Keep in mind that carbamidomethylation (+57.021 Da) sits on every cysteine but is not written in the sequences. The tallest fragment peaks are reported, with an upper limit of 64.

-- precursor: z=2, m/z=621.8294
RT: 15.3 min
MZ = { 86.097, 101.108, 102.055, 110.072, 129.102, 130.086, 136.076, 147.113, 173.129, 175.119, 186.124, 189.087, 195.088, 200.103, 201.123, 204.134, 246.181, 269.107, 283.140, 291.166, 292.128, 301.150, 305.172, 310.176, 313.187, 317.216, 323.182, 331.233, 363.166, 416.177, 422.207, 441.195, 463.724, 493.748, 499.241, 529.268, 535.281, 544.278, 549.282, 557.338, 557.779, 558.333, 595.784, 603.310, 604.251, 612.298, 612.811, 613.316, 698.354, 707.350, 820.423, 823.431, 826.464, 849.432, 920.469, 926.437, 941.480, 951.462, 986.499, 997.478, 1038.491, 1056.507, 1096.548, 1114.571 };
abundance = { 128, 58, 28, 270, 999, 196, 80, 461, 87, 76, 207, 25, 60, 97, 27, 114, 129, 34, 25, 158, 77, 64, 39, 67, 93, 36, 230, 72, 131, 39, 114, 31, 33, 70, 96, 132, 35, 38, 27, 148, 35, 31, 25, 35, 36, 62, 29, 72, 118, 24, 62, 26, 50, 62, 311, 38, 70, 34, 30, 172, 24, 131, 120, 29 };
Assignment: KGHPDEVYAVK [0.99]
PTMs: none
Monoisotopic mass: 1241.6404 Da
Precursor error: +3.1 ppm
Explained intensity: 59%
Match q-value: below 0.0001
Fragment matches: y1 147.113; y2 246.181; y3 317.216; y8 920.469; y9²⁺ 529.268; y10²⁺ 557.779; b2 186.124; b3 323.182; b8 926.437; b8²⁺ 463.724; b9 997.478; b9²⁺ 499.241; b10 1096.548; y1-H2O 129.102; y1-NH3 130.086; b3-H2O 305.172; a1 101.108; parent-NH3²⁺ 613.316; int. GH 195.088; int. PDEV 441.195; immonium E 102.055; immonium H 110.072; immonium Y 136.076

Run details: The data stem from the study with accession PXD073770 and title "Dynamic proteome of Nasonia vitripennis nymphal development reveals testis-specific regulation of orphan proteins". The sample originates from Nasonia vitripennis. Enzymatic digestion was performed using trypsin. The measurements were made on Q Exactive HF.